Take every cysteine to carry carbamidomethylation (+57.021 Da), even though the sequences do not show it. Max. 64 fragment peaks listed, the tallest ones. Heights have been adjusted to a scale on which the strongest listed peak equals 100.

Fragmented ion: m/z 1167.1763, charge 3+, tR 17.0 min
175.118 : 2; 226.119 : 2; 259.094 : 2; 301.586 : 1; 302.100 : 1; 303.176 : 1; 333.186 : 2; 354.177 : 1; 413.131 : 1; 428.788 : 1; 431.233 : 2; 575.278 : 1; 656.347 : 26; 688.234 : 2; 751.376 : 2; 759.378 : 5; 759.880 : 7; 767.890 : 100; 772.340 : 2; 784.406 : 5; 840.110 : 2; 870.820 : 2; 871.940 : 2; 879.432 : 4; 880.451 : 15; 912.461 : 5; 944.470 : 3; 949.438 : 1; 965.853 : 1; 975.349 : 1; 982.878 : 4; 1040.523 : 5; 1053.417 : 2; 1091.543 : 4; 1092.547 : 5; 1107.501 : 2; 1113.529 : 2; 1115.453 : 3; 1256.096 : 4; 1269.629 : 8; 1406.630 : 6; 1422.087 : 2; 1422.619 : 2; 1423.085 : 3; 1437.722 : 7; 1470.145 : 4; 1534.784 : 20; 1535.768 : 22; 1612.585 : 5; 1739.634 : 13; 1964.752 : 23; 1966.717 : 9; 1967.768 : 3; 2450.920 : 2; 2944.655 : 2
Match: GDEEEGAGDENGHGEQQPQPPATQQQQPQQQR as its M+1 isotope
Probability correct: 0.90
Alternatives: -
Modifications: none
Molecular formula: C139H212N48O59
Explained intensity: 76%
Backbone bonds with an ion: 15 of 31
Observed mass: 3498.507 Da (M+1 peak)
Order not shown by the fragments: G1-E3, G6-A7, G8-Q16, P18-Q19, P21-A22, T23-Q24, P28-Q29
Peak annotations: {"y1": 175.118, "y2": 303.176, "y3": 431.233, "y5": 656.347, "y6": 784.406, "y7": 912.461, "y8": 1040.523, "y10": 1269.629, "y12": 1437.722, "y13": 1534.784, "y13^2": 767.890, "y15^2": 880.451, "y16^2": 944.470, "y27^2": 1470.145, "b3": 302.100, "b7": 688.234, "b17": 1739.634, "b19": 1964.752, "b19^2": 982.878, "b22^2": 1115.453, "b27^2": 1422.087, "y13-NH3^2": 759.378, "y15-NH3^2": 871.940, "y19-H2O^2": 1092.547, "b4-H2O": 413.131, "internal-QP": 226.119, "internal-EE": 259.094, "internal-QQP": 354.177, "y13-NH3^2 M+1": 759.880}

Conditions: The analysed material came from Homo sapiens. Fragmentation = HCD.